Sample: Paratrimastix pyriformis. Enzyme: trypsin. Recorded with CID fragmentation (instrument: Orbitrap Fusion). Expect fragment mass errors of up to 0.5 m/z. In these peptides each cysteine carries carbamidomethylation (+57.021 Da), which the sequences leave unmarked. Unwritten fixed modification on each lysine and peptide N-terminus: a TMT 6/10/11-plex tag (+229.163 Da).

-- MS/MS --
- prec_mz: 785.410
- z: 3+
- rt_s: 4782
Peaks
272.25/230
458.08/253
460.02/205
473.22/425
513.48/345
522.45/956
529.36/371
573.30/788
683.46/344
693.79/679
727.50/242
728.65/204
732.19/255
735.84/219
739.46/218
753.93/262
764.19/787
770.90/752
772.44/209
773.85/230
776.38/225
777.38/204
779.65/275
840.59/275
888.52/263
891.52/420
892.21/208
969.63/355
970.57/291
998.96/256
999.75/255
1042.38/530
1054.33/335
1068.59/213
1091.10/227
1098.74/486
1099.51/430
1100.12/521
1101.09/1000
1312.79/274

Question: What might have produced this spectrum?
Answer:
  ETLPGLEVQDEQQETRPR: 0.99

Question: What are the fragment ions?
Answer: 272.25 y2+, 458.08 y7++, 522.45 y8++, 529.36 y4+, 573.30 b3+, 693.79 y11++, 727.50 b5+, 779.65 prec-H2O+++, 840.59 b6+, 891.52 y15++, 969.63 b7+, 998.96 y17++, 1042.38 b16++, 1068.59 b8+

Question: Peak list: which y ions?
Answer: y2, y4, y7, y8, y11, y15 and y17.